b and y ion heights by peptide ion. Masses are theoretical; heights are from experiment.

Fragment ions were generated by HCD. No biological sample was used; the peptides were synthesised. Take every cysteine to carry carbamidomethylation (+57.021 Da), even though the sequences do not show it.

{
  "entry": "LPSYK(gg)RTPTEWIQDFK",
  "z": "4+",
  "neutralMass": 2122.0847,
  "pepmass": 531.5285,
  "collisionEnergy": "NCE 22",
  "mz": [147.113, 211.144, 269.137, 294.181, 325.679, 386.880, 409.208, 418.719, 429.895, 461.239, 480.767, 491.921, 529.616, 537.267, 579.817, 632.814, 638.323, 644.338, 650.351, 670.674, 703.377, 737.378, 793.920, 836.430, 960.526],
  "y": [3, 2, 5, 13, 7, 2, 11, 10, 3, 1, 1, 17, 2, 73, 7, 1, 4, 56, 32, 13, 1, 100, 13, 11, 1],
  "assignment": ["y1", "b2", "y4++", "y2", "y5++", "b9+++", "y3", "y6++", "b10+++", "b4", "b7++", "b11+++", "b12+++", "y4", "b9++", "y10++", "y14+++", "b10++", "y5", "y15+++", "b5", "b11++", "b12++", "y6", "b7"]
}

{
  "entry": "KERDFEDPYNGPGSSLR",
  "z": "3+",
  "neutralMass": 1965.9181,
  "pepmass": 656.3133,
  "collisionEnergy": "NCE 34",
  "mz": [175.119, 288.203, 308.674, 337.185, 375.235, 403.196, 460.709, 462.267, 509.235, 519.289, 524.265, 529.273, 590.767, 616.341, 647.789, 673.363, 676.341, 787.406, 805.384, 920.411, 950.469, 1017.464, 1047.522, 1180.527, 1294.570],
  "y": [43, 4, 35, 7, 6, 19, 61, 7, 26, 46, 11, 10, 11, 67, 4, 100, 4, 95, 20, 91, 20, 6, 14, 8, 4],
  "assignment": ["y1", "y2", "y6++", "y7++", "y3", "b6++", "b7++", "y4", "b8++", "y5", "y10++", "b4", "b9++", "y6", "b10++", "y7", "b5", "y8", "b6", "b7", "y9", "b8", "y10", "b9", "b10"]
}

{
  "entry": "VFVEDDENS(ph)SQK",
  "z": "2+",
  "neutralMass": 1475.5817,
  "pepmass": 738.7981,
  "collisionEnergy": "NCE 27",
  "mz": [147.113, 247.144, 346.213, 475.255, 615.730, 643.245, 772.287, 887.314, 1002.341, 1131.384, 1230.452, 1377.521],
  "y": [10, 100, 20, 7, 11, 4, 6, 16, 43, 46, 63, 4],
  "assignment": ["y1", "b2", "b3", "b4", "y10++", "y5", "y6", "y7", "y8", "y9", "y10", "y11"]
}

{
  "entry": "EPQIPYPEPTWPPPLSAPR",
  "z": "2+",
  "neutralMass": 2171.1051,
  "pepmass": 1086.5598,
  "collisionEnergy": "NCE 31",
  "mz": [227.103, 272.172, 343.209, 355.161, 430.241, 468.245, 510.785, 565.298, 609.835, 640.378, 722.883, 728.361, 737.430, 804.414, 834.483, 852.941, 909.483, 1020.562, 1121.610, 1218.663, 1347.706, 1444.758, 1607.822, 1704.874, 1817.958],
  "y": [13, 7, 4, 30, 3, 17, 3, 3, 11, 4, 10, 3, 16, 4, 100, 11, 4, 9, 3, 46, 4, 57, 7, 90, 3],
  "assignment": ["b2", "y2", "y3", "b3", "y4", "b4", "y9++", "b5", "y11++", "y6", "y13++", "b6", "y7", "y14++", "y8", "y15++", "y16++", "y9", "y10", "y11", "y12", "y13", "y14", "y15", "y16"]
}

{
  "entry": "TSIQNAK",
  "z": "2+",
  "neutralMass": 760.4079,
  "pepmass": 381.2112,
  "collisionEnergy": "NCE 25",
  "mz": [147.113, 189.087, 218.150, 287.171, 330.687, 332.193, 460.251, 573.336, 660.367],
  "y": [13, 37, 6, 11, 3, 24, 51, 100, 61],
  "assignment": ["y1", "b2", "y2", "y5++", "y6++", "y3", "y4", "y5", "y6"]
}

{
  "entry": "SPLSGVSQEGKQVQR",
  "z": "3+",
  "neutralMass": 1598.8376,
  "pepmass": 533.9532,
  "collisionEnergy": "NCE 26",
  "mz": [185.092, 298.176, 358.214, 385.208, 530.281, 541.298, 579.815, 608.326, 651.842, 708.384, 715.421, 756.910],
  "y": [18, 11, 4, 7, 11, 1, 6, 42, 100, 58, 3, 3],
  "assignment": ["b2", "b3", "y6++", "b4", "y9++", "b6", "y10++", "y11++", "y12++", "y13++", "y6", "y14++"]
}

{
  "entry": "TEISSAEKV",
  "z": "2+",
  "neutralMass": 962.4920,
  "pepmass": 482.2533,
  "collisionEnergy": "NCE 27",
  "mz": [118.086, 231.098, 246.181, 344.182, 367.208, 375.224, 431.214, 446.261, 533.293, 620.325, 718.325, 733.409, 862.452],
  "y": [3, 100, 10, 10, 3, 4, 3, 5, 13, 61, 1, 95, 6],
  "assignment": ["y1", "b2", "y2", "b3", "y7++", "y3", "b4", "y4", "y5", "y6", "b7", "y7", "y8"]
}

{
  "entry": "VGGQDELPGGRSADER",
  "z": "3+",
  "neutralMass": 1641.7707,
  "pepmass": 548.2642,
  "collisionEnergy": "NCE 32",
  "mz": [157.097, 175.119, 214.119, 304.162, 342.177, 424.204, 457.204, 472.731, 529.273, 577.258, 593.794, 651.308, 715.337, 743.848, 772.358],
  "y": [15, 7, 4, 73, 3, 3, 2, 49, 22, 1, 29, 56, 7, 32, 100],
  "assignment": ["b2", "y1", "b3", "y2", "b4", "y8++", "b5", "y9++", "y10++", "y5", "y11++", "y12++", "y13++", "y14++", "y15++"]
}

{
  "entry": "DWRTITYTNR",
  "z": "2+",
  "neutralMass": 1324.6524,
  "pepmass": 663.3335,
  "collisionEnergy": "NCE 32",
  "mz": [175.119, 302.114, 458.215, 512.780, 553.273, 605.820, 654.321, 767.405, 773.394, 868.452, 936.457, 1037.505, 1151.548],
  "y": [6, 2, 2, 2, 2, 100, 7, 3, 1, 7, 1, 1, 1],
  "assignment": ["y1", "b2", "b3", "y8++", "y4", "y9++", "y5", "y6", "b6", "y7", "b7", "b8", "b9"]
}